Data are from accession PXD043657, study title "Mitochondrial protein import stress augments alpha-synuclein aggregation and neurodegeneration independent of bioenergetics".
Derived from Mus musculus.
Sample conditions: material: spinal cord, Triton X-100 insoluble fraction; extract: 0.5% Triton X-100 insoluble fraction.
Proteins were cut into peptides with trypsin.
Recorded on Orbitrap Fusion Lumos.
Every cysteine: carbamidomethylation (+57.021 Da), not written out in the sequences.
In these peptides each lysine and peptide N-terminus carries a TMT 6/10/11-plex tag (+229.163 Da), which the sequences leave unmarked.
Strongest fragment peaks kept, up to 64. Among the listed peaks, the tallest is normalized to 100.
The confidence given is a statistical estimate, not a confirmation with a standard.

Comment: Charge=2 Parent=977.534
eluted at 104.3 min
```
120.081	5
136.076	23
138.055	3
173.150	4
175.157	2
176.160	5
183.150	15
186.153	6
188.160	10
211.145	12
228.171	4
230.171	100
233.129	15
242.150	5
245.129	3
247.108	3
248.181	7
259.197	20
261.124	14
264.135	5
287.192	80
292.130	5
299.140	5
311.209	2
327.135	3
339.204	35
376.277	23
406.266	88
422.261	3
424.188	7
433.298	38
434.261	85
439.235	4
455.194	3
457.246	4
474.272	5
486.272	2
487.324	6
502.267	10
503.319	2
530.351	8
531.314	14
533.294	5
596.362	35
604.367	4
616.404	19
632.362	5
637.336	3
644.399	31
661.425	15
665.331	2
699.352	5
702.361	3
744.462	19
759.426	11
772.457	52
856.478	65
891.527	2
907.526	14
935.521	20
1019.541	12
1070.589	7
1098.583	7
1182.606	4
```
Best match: GFPLQYYPYYGK
Probability correct: 0.99
Other contenders: nothing close
PTMs: only the fixed ones
Monoisotopic mass: 1953.0442 Da
Explained intensity: 89%
Cleavages seen: 11 of 11
Species: Mus musculus
Neutral mass: 1953.053 Da
Labelled peaks: 120.081 (immonium F) | 136.076 (immonium Y) | 183.150 (internal PL-CO) | 211.145 (internal PL) | 230.171 (whole tag) | 233.129 (internal YP-CO) | 242.150 (internal LQ) | 245.129 (internal FP) | 259.197 (a1) | 261.124 (internal YP) | 264.135 (internal QY-CO) | 287.192 (b1) | 292.130 (internal QY) | 299.140 (internal YY-CO) | 327.135 (internal YY) | 339.204 (internal PLQ) | 376.277 (y1) | 406.266 (a2) | 424.188 (internal YYP) | 433.298 (y2) | 434.261 (b2) | 455.194 (internal QYY) | 486.272 (internal FPLQ) | 502.267 (internal PLQY) | 503.319 (a3) | 531.314 (b3) | 596.362 (y3) | 616.404 (a4) | 644.399 (b4) | 665.331 (internal PLQYY) | 744.462 (a5) | 759.426 (y4) | 772.457 (b5) | 856.478 (y5) | 907.526 (a6) | 935.521 (b6) | 1019.541 (y6) | 1070.589 (a7) | 1098.583 (b7) | 1182.606 (y7)